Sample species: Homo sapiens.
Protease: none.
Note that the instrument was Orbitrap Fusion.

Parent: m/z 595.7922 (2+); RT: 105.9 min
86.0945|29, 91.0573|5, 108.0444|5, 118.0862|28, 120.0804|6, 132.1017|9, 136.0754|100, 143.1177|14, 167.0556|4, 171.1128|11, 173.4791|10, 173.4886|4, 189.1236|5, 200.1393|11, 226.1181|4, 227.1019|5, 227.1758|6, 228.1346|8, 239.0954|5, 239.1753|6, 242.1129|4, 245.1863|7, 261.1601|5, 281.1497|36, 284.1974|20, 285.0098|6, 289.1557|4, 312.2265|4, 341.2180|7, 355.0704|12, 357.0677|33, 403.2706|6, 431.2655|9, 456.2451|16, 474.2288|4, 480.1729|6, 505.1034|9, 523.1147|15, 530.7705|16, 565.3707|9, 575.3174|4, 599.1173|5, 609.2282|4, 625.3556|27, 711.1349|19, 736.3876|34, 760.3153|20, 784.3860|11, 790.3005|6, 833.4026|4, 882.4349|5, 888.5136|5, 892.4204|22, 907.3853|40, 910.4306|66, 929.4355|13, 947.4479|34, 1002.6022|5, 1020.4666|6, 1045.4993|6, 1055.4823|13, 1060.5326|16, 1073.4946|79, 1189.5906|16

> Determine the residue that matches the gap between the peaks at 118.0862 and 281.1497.
The peaks are 163.0635 apart, matching tyrosine (Y) with residue mass 163.0633.

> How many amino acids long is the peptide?
Length: 11 residues.

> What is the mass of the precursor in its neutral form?
Applying (m/z − 1.00728) × 2 yields 1189.570 Da.

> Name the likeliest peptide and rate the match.
GLLFGSDGYYV - 99%

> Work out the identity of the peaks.
136.0754 (Y immonium); 1073.4946 (b10); 910.4306 (b9); 907.3853 (y8); 281.1497 (y2); 86.0945 (L/I immonium); 118.0862 (y1); 892.4204 (b9-H2O); 284.1974 (b3); 760.3153 (y7); 143.1177 (a2); 1055.4823 (b10-H2O); 171.1128 (b2); 431.2655 (b4); 1045.4993 (a10); 1020.4666 (y9); 227.1758 (LL internal); 120.0804 (F immonium); 403.2706 (a4); 882.4349 (a9); 261.1601 (LF internal); 575.3174 (b6)
Probably co-isolated: NLLDPGSSYLL (2+), giving 132.1017 (y1); 228.1346 (b2); 245.1863 (y2); 341.2180 (b3); 456.2451 (b4); 736.3876 (y7); 784.3860 (b8); 947.4479 (b9); 1060.5326 (b10)